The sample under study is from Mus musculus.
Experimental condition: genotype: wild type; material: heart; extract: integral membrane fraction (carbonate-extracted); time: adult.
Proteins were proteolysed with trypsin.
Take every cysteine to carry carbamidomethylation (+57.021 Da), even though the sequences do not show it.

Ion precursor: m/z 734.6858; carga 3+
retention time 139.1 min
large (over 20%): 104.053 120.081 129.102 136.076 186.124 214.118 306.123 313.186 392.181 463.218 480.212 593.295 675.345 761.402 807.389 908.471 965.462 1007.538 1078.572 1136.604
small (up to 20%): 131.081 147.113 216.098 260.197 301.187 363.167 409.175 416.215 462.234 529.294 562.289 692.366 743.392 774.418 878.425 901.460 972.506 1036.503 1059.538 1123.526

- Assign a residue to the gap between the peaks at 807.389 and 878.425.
  Gap 71.036: alanine (A), residue mass 71.037.

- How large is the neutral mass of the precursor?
  Neutral mass: 2201.036 Da; formula: (m/z − 1.00728) × 3.

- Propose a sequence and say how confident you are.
  NVVSQFVSSMSASADVLAM(+15.99)S(+27.99)K [0.90]

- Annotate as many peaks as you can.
  y1 (147.113); y3 (409.175); y4 (480.212); y5 (593.295); y6 (692.366); y7 (807.389); y8 (878.425); y9 (965.462); y10 (1036.503); y11 (1123.526); b2 (214.118); b3 (313.186); b6 (675.345); b7 (774.418); y1-18 (129.102); y4-64 (416.215); y5-64 (529.294); y7-64 (743.392); y9-64 (901.460); a2 (186.124); internal SQ (216.098); internal SQF (363.167); internal VSQF (462.234); immonium M (104.053); immonium F (120.081)

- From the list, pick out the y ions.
  y1, y3, y4, y5, y6, y7, y8, y9, y10 and y11.